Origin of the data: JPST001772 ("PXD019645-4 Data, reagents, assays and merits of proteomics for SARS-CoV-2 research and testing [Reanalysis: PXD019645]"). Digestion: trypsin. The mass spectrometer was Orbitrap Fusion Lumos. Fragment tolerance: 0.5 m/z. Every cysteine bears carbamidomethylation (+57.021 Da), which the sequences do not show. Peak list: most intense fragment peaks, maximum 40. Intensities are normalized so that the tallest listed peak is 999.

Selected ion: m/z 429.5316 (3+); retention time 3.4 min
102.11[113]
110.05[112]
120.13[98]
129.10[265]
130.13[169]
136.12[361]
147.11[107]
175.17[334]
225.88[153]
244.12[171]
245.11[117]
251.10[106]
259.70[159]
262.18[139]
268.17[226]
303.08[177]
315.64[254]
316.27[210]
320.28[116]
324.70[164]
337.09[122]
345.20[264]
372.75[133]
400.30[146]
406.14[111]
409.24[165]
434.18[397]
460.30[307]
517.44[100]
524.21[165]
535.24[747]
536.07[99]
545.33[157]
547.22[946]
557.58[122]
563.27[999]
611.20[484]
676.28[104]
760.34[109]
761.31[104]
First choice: YRNELSDM(ox)SR
P(correct): 99%
Not ruled out: n/a
Modified residues: oxidation on M8; Mass error: +0.7 ppm; Backbone bonds with an ion: 8 of 9; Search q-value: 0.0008
Peak assignments: Y immonium at 136.12, y1 at 175.17, y2-H2O at 244.12, y2 at 262.18, b2 at 320.28, a3 at 406.14, y3 at 409.24, b3 at 434.18, y4 at 524.21, a4 at 535.24, b4-H2O at 545.33, b4 at 563.27, y5 at 611.20, b5 at 676.28